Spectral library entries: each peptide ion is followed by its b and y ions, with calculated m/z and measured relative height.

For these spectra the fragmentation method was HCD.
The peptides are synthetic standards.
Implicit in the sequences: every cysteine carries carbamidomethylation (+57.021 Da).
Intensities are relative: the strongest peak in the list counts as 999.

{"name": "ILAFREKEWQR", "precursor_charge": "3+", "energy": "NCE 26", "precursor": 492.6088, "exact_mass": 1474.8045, "msms": {"175.119": [8, "y1"], "227.175": [73, "b2"], "298.213": [6, "b3"], "303.178": [3, "y2"], "489.257": [21, "y3"], "494.285": [9, "b8++"], "516.273": [9, "y7++"], "589.807": [66, "y8++"], "618.299": [16, "y4"], "625.325": [999, "y9++"], "681.867": [480, "y10++"], "858.520": [3, "b7"], "875.437": [3, "y6"]}}

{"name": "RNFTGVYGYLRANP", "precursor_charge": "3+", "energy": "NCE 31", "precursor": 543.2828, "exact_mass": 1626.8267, "msms": {"116.071": [322, "y1"], "230.114": [13, "y2"], "271.151": [18, "b2"], "338.182": [25, "b6++"], "367.203": [17, "y6++"], "419.714": [25, "b7++"], "448.225": [14, "b8++"], "457.252": [105, "y4"], "477.246": [20, "y8++"], "519.267": [35, "b4"], "570.336": [267, "y5"], "576.289": [680, "b5"], "664.349": [73, "b11++"], "675.357": [999, "b6"], "699.867": [30, "b12++"], "733.399": [217, "y6"], "756.889": [397, "b13++"], "790.421": [679, "y7"], "838.421": [163, "b7"], "895.442": [144, "b8"], "953.484": [273, "y8"], "1058.505": [36, "b9"]}}

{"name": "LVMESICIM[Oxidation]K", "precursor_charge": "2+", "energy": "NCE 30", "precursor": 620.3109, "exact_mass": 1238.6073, "msms": {"147.113": [941, "y1"], "213.160": [840, "b2"], "294.148": [146, "y2"], "514.235": [118, "y8++"], "567.263": [174, "y4"], "767.379": [487, "y6"], "896.422": [395, "y7"], "1027.462": [999, "y8"], "1126.531": [165, "y9"]}}

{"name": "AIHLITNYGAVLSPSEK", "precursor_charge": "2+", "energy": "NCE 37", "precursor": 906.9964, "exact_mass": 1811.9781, "msms": {"147.113": [45, "y1"], "276.155": [73, "y2"], "322.187": [999, "b3"], "363.187": [94, "y3"], "435.271": [368, "b4"], "460.240": [465, "y4"], "547.272": [204, "y5"], "548.355": [63, "b5"], "649.403": [29, "b6"], "660.356": [116, "y6"], "759.425": [41, "y7"], "763.446": [19, "b7"], "830.462": [38, "y8"], "887.483": [48, "y9"], "926.509": [37, "b8"], "983.531": [26, "b9"], "1054.568": [45, "b10"], "1153.636": [21, "b11"], "1265.637": [39, "y12"], "1491.805": [21, "y14"]}}

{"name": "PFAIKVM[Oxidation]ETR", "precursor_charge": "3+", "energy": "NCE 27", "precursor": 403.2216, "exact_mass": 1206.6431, "msms": {"175.119": [43, "y1"], "245.128": [157, "b2"], "276.167": [270, "y2"], "279.176": [6, "b5++"], "316.166": [100, "b3"], "326.160": [29, "y5++"], "328.710": [30, "b6++"], "390.208": [521, "y6++"], "405.209": [69, "y3"], "429.250": [26, "b4"], "446.750": [350, "y7++"], "482.268": [706, "y8++"], "552.245": [227, "y4"], "555.802": [999, "y9++"], "557.345": [15, "b5"], "651.313": [409, "y5"], "779.408": [300, "y6"], "892.492": [65, "y7"], "963.529": [10, "y8"]}}